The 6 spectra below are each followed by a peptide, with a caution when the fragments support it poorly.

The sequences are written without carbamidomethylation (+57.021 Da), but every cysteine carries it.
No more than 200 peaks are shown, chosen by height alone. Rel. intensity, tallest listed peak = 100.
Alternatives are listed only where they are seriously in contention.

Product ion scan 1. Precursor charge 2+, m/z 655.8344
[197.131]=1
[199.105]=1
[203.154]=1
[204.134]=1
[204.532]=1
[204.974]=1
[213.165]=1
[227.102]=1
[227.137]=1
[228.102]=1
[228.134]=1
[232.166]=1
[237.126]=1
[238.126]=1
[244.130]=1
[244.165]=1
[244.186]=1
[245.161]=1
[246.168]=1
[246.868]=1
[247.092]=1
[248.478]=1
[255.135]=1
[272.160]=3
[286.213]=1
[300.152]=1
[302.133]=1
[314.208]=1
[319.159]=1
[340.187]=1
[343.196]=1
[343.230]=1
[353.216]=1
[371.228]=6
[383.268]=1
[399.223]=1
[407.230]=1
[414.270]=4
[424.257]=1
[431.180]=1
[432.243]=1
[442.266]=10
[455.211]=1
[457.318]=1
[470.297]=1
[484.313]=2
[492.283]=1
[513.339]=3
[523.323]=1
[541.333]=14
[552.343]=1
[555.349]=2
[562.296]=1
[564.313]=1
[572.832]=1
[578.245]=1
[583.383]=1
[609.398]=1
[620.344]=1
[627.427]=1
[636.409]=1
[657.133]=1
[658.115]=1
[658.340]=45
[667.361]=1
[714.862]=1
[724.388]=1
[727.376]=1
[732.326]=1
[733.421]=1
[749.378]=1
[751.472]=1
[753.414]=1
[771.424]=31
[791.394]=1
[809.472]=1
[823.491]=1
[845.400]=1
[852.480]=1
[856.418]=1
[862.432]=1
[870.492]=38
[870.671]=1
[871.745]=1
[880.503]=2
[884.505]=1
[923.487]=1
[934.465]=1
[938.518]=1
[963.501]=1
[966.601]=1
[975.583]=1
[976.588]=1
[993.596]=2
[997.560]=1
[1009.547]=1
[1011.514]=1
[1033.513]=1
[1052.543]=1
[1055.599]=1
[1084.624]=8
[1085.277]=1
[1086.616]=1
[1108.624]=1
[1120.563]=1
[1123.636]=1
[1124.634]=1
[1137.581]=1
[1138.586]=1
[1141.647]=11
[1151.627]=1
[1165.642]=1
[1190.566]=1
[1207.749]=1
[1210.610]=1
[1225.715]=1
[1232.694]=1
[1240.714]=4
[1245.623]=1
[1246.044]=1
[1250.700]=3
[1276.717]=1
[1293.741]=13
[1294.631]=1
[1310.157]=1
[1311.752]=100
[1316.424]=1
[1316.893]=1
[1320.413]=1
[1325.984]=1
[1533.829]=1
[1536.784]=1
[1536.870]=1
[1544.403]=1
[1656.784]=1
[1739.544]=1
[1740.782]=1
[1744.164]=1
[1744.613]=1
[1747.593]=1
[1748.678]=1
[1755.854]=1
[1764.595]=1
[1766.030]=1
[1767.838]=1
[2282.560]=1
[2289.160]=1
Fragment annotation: y(3) +KMK[+86.0368] at 492.283 | y(4) +Q at 620.344 | y(5) +L at 733.421 | y(6) +F at 880.503 | y(7) +E at 1009.547 | b(3) +TAE at 302.133 | b(4) +E at 431.180 | b(5) +F at 578.245 | y(6)-NH3(2+) at 432.243 | y(8)-H2O at 1120.563
Matches:
1) TAEEFLQKMK[+86.0368] | 30%
2) TAEEFLQK[+86.0368]MK | 5%

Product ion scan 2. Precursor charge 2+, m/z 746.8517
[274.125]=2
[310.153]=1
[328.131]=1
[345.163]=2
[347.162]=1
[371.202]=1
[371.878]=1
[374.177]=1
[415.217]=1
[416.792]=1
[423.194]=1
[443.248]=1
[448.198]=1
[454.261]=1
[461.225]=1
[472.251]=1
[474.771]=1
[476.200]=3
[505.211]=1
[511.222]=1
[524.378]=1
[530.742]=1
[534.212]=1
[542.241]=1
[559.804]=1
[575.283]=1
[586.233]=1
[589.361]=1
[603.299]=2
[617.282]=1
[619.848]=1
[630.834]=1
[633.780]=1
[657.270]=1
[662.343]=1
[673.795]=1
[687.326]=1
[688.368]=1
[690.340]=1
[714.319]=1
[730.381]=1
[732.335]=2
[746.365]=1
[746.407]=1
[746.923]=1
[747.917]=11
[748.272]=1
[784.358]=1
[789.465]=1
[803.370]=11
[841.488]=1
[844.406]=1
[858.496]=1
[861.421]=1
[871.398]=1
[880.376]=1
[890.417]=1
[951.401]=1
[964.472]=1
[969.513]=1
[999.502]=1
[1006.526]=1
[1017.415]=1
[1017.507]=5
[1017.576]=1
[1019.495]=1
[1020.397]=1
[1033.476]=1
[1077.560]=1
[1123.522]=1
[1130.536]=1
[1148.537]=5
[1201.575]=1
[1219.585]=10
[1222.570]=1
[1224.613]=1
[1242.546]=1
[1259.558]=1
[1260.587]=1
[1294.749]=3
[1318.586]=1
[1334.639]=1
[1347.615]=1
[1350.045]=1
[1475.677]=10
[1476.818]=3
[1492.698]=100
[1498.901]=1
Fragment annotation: y(3) +HSK at 371.202 | y(4) +T at 472.251 | y(5) +M at 603.299 | y(6) +E at 732.335 | y(7) +A at 803.370 | y(8) +K[+86.0368] at 1017.507 | y(9) +M at 1148.537 | y(10) +A at 1219.585 | b(2) +CL at 274.125 | b(3) +A at 345.163 | b(4) +M at 476.200 | b(5) +K[+86.0368] at 690.340 | b(7) +AE at 890.417 | b(8)(2+) +M at 511.222 | b(10) +TH at 1259.558 | b(11)(2+) +S at 673.795 | y(6)-H2O at 714.319 | y(8)-H2O at 999.502 | y(9)-H2O at 1130.536 | y(10)-H2O at 1201.575 | b(10)-NH3 at 1242.546 | precursor at 1492.698 | internal K[+86.0368]AE at 415.217
Matches:
1) CLAMK[+86.0368]AEMTHSK | 90%
PTMs: hydroxyisobutyrylation on K5

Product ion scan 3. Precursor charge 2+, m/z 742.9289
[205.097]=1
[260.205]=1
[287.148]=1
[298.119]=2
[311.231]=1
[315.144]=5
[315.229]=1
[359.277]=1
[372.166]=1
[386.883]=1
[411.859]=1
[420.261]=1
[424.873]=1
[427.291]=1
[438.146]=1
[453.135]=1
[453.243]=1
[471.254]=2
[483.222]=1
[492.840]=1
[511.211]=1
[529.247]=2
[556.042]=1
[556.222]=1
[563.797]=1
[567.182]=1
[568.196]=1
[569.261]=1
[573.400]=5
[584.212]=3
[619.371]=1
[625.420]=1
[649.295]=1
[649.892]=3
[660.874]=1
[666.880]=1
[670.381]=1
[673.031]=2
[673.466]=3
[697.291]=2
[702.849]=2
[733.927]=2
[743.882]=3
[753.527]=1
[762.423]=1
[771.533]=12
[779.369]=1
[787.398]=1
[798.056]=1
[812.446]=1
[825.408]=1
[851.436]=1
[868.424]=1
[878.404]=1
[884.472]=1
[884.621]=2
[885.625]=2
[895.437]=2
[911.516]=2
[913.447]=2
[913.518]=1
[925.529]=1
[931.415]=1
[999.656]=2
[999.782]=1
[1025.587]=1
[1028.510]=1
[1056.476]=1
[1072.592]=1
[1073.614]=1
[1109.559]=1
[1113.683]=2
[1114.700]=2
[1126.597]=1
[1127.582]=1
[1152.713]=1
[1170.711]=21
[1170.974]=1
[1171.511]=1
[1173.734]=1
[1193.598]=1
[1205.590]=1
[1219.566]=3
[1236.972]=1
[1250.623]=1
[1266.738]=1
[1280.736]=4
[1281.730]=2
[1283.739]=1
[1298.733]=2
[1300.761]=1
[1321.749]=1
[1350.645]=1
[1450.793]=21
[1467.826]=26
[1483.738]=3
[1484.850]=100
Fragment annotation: y(4) at 573.400 | y(6) +VV at 771.533 | y(7) +I at 884.621 | y(8) +D at 999.656 | y(9) +N at 1113.683 | y(10) +G at 1170.711 | y(11)(2+) +Q at 649.892 | b(2) +WQ at 315.144 | b(3) +G at 372.166 | b(9) at 1126.597 | b(9)(2+) at 563.797 | y(10)-H2O at 1152.713 | y(11)-H2O at 1280.736 | b(2)-NH3 at 298.119 | b(5)-NH3 at 584.212 | b(6)-NH3 at 697.291 | b(8)-NH3 at 895.437 | b(9)-NH3 at 1109.559 | b(11)-H2O(2+) at 660.874 | a(2) at 287.148 | precursor-H2O(2+) at 733.927 | precursor at 1484.850 | internal K[+86.0368]VL at 427.291 | y(7)+i at 885.625 | y(11)-H2O+i at 1281.730
Matches:
1) WQGNDIVVK[+86.0368]VLK | 90%
PTMs: hydroxyisobutyrylation on K9

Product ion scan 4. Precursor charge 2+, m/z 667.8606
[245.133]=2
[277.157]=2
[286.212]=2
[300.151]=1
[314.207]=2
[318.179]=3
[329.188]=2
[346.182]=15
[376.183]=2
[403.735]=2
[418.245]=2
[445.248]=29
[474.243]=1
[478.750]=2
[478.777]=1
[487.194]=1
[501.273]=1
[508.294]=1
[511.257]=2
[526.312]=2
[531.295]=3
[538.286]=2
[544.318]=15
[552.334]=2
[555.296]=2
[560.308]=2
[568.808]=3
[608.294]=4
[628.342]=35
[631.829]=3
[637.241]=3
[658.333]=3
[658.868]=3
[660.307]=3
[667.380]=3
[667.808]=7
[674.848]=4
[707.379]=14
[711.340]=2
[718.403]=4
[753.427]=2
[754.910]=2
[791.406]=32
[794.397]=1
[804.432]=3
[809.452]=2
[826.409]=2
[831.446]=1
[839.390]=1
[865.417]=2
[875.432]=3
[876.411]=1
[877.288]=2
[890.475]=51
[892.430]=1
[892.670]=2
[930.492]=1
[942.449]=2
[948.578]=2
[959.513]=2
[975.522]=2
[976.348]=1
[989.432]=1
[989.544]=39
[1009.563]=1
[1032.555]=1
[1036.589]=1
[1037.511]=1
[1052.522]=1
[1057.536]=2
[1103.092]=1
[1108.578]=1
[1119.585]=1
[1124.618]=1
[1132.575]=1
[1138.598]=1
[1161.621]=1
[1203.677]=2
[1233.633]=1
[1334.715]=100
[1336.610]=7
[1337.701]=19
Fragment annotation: y(5) at 531.295 | y(6) +P at 628.342 | y(7) +Y at 791.406 | y(8) +V at 890.475 | y(9) +V at 989.544 | y(10) +K[+86.0368] at 1203.677 | b(2) +MK[+86.0368] at 346.182 | b(3) +V at 445.248 | b(4) +V at 544.318 | b(5) +Y at 707.379 | b(6) +P at 804.432 | b(4)-H2O at 526.312 | precursor at 1334.715 | internal K[+86.0368]V-CO at 286.212 | internal K[+86.0368]V at 314.207
Matches:
1) MK[+86.0368]VVYPAVEGR | 90%
PTMs: hydroxyisobutyrylation on K2

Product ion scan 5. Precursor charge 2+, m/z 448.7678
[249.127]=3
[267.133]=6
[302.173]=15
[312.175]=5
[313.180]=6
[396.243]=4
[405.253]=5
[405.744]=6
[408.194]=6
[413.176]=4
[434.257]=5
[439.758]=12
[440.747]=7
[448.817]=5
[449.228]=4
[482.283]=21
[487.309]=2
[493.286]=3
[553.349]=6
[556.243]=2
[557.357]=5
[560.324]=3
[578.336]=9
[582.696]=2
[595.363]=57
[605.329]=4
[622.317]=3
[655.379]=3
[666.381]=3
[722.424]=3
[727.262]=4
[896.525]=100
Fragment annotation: y(2) +HR at 312.175 | y(4) +AV at 482.283 | y(5) +L at 595.363 | y(6)(2+) +K[+86.0368] at 405.253 | b(2) +SK[+86.0368] at 302.173 | b(6) at 722.424 | y(5)-NH3 at 578.336 | precursor-H2O(2+) at 439.758 | precursor at 896.525
Matches:
1) SK[+86.0368]LAVHR | 90%
PTMs: hydroxyisobutyrylation on K2

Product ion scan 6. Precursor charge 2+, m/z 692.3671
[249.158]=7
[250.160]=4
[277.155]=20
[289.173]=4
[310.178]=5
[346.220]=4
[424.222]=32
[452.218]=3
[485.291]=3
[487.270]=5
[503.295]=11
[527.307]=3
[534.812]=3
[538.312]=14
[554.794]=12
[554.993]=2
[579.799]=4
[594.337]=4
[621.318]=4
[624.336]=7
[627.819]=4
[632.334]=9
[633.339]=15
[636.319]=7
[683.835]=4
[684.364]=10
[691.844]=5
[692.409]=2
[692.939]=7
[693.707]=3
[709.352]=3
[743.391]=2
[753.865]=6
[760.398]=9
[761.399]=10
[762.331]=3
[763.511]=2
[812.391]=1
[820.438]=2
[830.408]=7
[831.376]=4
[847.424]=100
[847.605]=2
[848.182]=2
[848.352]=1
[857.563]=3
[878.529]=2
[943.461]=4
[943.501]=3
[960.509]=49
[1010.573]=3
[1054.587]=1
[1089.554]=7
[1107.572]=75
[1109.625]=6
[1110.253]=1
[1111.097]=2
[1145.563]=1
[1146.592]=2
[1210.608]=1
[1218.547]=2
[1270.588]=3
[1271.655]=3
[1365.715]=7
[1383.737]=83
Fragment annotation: y(3) +K[+86.0368]NR at 503.295 | y(4) +E at 632.334 | y(5) +Q at 760.398 | y(6) +S at 847.424 | y(7) +L at 960.509 | y(8) +F at 1107.572 | b(2) +IY at 277.155 | b(3) +F at 424.222 | b(5) +LS at 624.336 | y(6)-NH3 at 830.408 | y(8)-H2O at 1089.554 | a(2) at 249.158
Matches:
1) IYFLSQEK[+86.0368]NR | 90%
PTMs: hydroxyisobutyrylation on K8

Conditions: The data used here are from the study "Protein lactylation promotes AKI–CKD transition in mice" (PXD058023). The sample derives from Mus musculus. The protease here was trypsin. MS/MS acquired on timsTOF Pro. Multiply charged fragments may be listed at their singly charged m/z, since the data were charge-deconvoluted.